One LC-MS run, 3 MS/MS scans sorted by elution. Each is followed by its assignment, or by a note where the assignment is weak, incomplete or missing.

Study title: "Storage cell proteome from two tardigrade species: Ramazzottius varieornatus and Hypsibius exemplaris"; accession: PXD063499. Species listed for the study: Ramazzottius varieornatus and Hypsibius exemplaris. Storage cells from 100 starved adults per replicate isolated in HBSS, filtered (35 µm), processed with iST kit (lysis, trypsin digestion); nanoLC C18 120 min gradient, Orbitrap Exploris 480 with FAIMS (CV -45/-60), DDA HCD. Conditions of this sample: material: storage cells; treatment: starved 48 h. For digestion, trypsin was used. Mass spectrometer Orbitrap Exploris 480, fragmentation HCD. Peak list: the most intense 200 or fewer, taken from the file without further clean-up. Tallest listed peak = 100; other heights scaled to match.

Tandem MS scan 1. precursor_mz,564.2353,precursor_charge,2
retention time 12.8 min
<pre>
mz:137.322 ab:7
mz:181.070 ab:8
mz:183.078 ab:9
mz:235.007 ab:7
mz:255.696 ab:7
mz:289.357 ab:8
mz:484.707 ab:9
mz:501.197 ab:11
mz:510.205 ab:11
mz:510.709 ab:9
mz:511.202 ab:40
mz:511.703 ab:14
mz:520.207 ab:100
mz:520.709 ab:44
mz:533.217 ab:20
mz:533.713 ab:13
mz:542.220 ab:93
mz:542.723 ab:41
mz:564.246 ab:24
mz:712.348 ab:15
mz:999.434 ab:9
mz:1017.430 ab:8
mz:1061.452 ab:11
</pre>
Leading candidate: unidentified

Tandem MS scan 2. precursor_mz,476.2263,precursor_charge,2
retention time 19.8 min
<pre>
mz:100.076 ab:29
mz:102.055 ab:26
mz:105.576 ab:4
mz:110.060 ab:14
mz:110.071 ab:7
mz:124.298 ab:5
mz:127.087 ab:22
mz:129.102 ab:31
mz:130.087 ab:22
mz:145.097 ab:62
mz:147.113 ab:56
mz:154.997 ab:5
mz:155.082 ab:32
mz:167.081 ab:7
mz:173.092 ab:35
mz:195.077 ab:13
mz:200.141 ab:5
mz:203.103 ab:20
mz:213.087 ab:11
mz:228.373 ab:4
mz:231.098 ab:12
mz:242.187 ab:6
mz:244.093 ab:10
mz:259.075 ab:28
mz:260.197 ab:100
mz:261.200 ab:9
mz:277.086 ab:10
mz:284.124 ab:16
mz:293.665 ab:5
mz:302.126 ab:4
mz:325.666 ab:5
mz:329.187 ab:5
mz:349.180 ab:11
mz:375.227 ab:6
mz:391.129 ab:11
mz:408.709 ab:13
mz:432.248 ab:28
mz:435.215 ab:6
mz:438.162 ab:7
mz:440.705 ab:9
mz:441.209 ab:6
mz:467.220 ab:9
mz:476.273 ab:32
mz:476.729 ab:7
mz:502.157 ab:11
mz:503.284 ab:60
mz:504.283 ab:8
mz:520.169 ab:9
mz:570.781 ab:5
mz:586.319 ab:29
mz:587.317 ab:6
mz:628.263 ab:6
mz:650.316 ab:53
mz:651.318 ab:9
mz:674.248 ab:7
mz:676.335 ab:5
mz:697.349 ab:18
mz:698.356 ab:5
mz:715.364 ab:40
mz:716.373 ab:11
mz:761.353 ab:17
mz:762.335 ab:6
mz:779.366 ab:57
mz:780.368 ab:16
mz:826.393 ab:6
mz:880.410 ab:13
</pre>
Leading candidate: ATEM[+15.9949]AGDLK
Match confidence: 99%
Backbone bonds with an ion: 8 of 8
Annotation: {"260.197": "y2", "145.097": "a2", "503.284": "y5", "779.366": "y7", "147.113": "y1", "650.316": "y6", "715.364": "y7-CH4SO", "173.092": "b2", "155.082": "b2-H2O", "129.102": "y1-H2O", "586.319": "y6-CH4SO", "259.075": "int. EM[+15.9949]-H2O", "432.248": "y4", "102.055": "immonium E", "130.087": "y1-NH3", "203.103": "int. TE-CO", "761.353": "y7-H2O", "780.368": "y7 isotope", "284.124": "b3-H2O", "880.410": "y8", "408.709": "y8-CH4SO++", "231.098": "int. TE", "213.087": "int. TE-H2O", "391.129": "int. M[+15.9949]AGD", "716.373": "y7-CH4SO isotope", "277.086": "int. EM[+15.9949]", "244.093": "int. AGD", "261.200": "y2 isotope", "440.705": "y8++", "651.318": "y6 isotope", "467.220": "parent-H2O++", "504.283": "y5 isotope", "674.248": "b7-H2O", "762.335": "y7-NH3", "375.227": "y3", "441.209": "y8++ isotope", "242.187": "y2-H2O", "293.665": "y6-CH4SO++", "325.666": "y6++"}

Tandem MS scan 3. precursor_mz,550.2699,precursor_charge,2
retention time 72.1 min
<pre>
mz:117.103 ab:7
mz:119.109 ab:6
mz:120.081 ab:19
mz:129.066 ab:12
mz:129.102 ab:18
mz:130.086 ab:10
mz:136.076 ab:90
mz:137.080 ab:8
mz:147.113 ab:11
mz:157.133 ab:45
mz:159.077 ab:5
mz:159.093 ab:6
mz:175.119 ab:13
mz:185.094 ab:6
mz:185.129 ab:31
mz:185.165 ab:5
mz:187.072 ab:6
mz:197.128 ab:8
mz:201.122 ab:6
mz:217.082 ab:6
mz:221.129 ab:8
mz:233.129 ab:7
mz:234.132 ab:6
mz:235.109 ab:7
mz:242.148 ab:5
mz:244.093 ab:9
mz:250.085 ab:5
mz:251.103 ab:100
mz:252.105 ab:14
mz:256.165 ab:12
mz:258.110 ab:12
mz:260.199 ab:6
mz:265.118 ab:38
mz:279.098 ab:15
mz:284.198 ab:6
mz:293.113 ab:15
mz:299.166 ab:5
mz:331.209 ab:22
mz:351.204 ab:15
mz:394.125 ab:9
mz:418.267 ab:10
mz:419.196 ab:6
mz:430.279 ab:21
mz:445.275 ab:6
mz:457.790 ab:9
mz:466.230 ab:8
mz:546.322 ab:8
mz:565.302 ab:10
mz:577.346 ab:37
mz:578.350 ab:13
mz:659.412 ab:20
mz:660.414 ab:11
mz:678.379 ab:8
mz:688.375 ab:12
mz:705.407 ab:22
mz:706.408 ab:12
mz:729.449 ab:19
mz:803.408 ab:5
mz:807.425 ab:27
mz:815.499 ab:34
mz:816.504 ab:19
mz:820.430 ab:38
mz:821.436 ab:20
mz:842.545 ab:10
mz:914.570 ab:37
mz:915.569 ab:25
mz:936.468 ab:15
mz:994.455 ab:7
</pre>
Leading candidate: YEELVDGFK
Match confidence: 98%
Backbone bonds with an ion: 7 of 8
Annotation: {"136.076": "immonium Y", "265.118": "a2", "807.425": "y7", "120.081": "immonium F", "129.102": "y1-H2O", "293.113": "b2", "351.204": "y3", "936.468": "y8", "147.113": "y1", "565.302": "y5", "130.086": "y1-NH3", "466.230": "y4", "137.080": "immonium Y isotope", "678.379": "y6", "419.196": "int. VDGF"}